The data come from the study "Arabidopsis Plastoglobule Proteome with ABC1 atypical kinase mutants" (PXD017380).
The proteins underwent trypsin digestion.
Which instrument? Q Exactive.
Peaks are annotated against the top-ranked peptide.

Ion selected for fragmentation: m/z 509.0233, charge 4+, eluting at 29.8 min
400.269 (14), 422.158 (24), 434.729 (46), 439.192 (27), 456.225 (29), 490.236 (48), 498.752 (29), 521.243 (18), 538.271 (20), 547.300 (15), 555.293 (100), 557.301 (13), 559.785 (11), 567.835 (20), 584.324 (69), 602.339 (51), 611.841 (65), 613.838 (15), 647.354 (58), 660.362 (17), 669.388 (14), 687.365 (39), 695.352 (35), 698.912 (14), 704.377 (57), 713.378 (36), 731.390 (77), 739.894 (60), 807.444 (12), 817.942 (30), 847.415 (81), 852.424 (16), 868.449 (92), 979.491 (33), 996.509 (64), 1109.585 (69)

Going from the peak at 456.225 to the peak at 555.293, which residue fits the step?
A difference of 99.068 is observed; it matches valine (V), residue mass 99.068.

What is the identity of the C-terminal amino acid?
Lysine [K].

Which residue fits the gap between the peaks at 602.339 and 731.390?
Peak-to-peak difference 129.051; matches glutamate (E), residue mass 129.043.

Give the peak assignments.
400.269 = y3, 434.729 = y6++, 439.192 = b5-NH3, 456.225 = b5, 490.236 = y7-NH3++, 498.752 = y7++, 538.271 = b6-NH3, 555.293 = b6, 602.339 = y4, 611.841 = y9++, 647.354 = y10++, 704.377 = y11++, 713.378 = y5-H2O, 731.390 = y5, 739.894 = y12++, 817.942 = y14++, 868.449 = y6, 979.491 = y7-NH3, 996.509 = y7, 1109.585 = y8

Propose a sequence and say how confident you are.
VNNAGVANALIQHEW(+15.99)RPK [85%]

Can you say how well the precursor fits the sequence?
The theoretical value, m/z 509.0223, yields a relative error of +1.9 ppm.

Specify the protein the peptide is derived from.
Mitochondrial outer membrane protein porin 3 (VDAC3, Q9SMX3), residues 229 to 246; it is shared, with other genes numbering 3.

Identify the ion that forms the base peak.
m/z 555.293 is due to b6, that is, the first 6 residues (VNNAGV), charge 1+.